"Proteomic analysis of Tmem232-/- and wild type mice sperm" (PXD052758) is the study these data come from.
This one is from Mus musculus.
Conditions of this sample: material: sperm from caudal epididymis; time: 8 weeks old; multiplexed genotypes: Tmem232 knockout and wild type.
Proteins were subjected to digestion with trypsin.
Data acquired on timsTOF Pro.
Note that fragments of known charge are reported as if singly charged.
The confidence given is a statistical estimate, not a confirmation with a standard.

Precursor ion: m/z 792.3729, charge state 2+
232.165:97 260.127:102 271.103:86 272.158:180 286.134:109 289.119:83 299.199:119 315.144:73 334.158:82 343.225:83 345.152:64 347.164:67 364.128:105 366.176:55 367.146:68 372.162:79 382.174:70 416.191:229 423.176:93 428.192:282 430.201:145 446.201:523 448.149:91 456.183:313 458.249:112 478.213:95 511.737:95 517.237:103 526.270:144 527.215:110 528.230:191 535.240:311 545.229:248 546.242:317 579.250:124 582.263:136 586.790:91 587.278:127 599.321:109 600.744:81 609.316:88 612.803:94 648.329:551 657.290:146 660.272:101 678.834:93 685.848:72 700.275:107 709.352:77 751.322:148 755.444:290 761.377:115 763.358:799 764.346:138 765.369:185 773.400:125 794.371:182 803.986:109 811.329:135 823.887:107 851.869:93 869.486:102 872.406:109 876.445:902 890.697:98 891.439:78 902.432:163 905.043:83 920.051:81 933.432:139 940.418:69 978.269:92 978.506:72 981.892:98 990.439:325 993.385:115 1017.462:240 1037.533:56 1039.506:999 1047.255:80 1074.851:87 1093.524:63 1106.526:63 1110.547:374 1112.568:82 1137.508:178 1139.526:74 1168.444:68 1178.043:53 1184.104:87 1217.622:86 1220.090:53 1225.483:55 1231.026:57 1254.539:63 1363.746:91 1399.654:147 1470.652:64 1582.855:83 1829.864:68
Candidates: {"ETGWAYLDLSTN(+0.98)GR": "90%"}
Mods: deamidation on N12
Calculated monoisotopic mass: 1582.7264 Da
Matched intensity: 37%
Bond coverage: 7 of 13
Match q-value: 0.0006
Residues the ladder does not order: E1-W4, S10-T11, N12-R14
Ions assigned: [(260.13, "a3"), (315.14, "int GWA"), (345.15, "int TGW"), (347.16, "y3"), (416.19, "int TGWA"), (430.20, "y4-H2O"), (456.18, "b4-H2O"), (511.74, "y9-NH3++"), (517.24, "y5-H2O"), (527.22, "b5-H2O"), (535.24, "y5"), (545.23, "b5"), (648.33, "y6"), (763.36, "y7"), (876.45, "y8"), (1039.51, "y9"), (1093.52, "y10-NH3"), (1110.55, "y10")]